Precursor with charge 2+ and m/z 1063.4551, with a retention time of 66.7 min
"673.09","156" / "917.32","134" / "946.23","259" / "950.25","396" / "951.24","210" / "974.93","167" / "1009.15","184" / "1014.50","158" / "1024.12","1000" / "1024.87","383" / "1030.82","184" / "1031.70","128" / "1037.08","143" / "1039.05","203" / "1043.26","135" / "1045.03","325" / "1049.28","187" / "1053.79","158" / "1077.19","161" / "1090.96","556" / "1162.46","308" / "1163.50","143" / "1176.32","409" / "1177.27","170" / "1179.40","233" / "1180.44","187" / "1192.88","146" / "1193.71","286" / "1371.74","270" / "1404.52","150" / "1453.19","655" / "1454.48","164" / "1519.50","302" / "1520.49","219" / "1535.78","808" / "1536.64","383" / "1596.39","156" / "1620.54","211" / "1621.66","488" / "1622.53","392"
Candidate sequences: unknown
Neutral mass: 2124.896 Da

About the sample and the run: The digestion used trypsin. Precursors were fragmented using CID. The fragment scans are low resolution (about ±0.5 m/z).